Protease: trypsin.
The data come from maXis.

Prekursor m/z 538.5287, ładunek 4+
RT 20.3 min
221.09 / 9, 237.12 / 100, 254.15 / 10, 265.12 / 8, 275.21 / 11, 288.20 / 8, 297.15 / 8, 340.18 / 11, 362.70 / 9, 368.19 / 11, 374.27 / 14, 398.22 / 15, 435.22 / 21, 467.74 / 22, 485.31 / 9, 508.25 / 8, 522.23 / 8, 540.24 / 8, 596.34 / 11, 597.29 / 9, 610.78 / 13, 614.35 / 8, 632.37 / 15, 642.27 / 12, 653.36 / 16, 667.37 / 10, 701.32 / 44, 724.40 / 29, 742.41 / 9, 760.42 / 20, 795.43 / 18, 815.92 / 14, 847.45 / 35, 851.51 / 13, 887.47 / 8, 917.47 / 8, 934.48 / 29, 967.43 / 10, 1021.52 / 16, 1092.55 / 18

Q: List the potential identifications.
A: TYGAKPIEGAAASSSQEEVKK (0.99)

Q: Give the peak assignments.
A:
  221.09 internal YG
  237.12 a2+
  254.15 y6+++
  265.12 b2+
  275.21 y2+
  340.18 internal PIE
  374.27 y3+
  467.74 y8++
  485.31 y4-H2O+
  614.35 y5-H2O+
  632.37 y5+
  742.41 y6-H2O+
  760.42 y6+
  815.92 y16++
  847.45 y7+
  917.47 b9+
  934.48 y8+
  1021.52 y9+
  1092.55 y10+

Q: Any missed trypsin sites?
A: 1, on the C-terminal side of K20.

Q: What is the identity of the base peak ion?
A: m/z 237.12 is labelled a2+, which refers to the first 2 residues (TY), charge 1+, minus CO.

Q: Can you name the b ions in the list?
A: b2 and b9.